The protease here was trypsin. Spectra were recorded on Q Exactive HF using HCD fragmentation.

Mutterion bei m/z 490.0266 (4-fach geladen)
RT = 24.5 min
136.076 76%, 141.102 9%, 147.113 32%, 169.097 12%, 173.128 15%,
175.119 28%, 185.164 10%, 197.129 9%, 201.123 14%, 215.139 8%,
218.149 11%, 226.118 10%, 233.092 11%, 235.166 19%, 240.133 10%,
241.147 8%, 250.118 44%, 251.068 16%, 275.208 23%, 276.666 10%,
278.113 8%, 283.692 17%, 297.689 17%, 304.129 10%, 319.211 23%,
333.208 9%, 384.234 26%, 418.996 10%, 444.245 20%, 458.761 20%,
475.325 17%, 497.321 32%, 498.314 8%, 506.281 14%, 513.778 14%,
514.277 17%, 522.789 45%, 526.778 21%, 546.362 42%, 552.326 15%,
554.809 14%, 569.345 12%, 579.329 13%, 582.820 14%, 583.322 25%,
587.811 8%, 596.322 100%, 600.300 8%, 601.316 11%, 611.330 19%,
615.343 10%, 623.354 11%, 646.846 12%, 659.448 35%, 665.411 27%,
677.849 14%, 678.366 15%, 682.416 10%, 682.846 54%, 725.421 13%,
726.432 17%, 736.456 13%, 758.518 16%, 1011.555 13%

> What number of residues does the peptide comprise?
Number of residues: 19.

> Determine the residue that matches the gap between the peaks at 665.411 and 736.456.
Subtraction gives 71.045, which matches the residue mass of alanine (A) (71.037).

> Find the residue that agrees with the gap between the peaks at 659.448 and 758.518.
The two peaks differ by 99.070; this matches valine (V), residue mass 99.068.

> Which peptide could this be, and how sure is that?
LNRLPAAGSGDM[+15.9949]VLATVKK
ID confidence: very strong

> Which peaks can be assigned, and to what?
y1 at 147.11 | int. PAA at 240.13 | y2 at 275.21 | b5++ at 297.69 | b6++ at 333.21 | b3 at 384.23 | y4 at 475.33 | b4 at 497.32 | b11++ at 526.78 | y5 at 546.36 | y12-CH4SO++ at 579.33 | y11++ at 582.82 | b12++ at 600.30 | y12++ at 611.33 | y18+++ at 615.34 | y13++ at 646.85 | y6 at 659.45 | b6 at 665.41 | b7 at 736.46 | y7 at 758.52

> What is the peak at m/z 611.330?
m/z 611.330: y12++, the last 12 residues (GSGDMVLATVKK), charge 2+.

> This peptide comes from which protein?
Large ribosomal subunit protein uL14 (pdam_00008183, A0A3M6TCD3, Pocillopora damicornis), residues 49 to 67 (other genes whose proteins hold it: 1).